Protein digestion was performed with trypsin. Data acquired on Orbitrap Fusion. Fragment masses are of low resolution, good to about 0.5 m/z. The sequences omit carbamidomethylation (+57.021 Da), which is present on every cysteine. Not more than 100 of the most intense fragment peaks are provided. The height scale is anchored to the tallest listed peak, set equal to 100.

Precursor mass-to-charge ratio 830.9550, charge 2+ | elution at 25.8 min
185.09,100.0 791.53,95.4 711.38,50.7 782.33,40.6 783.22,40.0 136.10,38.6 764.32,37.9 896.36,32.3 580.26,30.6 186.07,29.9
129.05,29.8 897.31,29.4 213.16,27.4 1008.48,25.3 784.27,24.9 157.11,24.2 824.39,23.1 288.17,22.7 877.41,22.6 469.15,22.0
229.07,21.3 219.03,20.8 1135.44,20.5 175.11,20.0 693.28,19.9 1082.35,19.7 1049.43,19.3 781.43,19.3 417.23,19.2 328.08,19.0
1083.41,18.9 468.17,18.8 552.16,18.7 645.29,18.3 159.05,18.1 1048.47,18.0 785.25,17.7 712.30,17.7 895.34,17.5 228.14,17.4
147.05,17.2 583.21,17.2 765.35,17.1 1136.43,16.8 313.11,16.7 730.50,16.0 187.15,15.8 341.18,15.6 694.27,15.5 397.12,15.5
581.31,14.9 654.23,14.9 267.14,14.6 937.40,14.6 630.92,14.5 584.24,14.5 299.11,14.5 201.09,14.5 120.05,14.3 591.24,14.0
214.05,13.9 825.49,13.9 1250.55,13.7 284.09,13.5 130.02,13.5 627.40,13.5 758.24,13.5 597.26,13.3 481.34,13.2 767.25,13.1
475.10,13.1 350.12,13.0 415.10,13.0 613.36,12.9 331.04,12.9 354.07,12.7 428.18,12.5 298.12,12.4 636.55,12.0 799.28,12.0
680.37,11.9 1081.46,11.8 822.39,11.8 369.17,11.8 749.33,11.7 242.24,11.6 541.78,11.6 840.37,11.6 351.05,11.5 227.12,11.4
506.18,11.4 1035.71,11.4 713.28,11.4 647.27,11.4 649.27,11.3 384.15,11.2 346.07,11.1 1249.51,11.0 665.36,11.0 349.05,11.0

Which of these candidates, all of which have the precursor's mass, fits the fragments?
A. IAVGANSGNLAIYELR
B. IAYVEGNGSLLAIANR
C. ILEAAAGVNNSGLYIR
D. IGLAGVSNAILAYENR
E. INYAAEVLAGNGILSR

Final answer: A, IAVGANSGNLAIYELR. How many b and y ions match? 17 for A, 2 for B, 6 for C, 10 for D and 2 for E.

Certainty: high
Interpreted peaks:
136.10: imm(Y)
157.11: a2 or y1-H2O
175.11: y1
185.09: b2
284.09: b3
288.17: y2
313.11: a4
341.18: b4
384.15: a5
417.23: y3
580.26: y4
581.31: y4 13C
613.36: b7
693.28: y5
764.32: y6
765.35: y6 13C
767.25: b9-NH3
877.41: y7
1048.47: y9
1081.46: b12
1135.44: y10
1136.43: y10 13C
1249.51: y11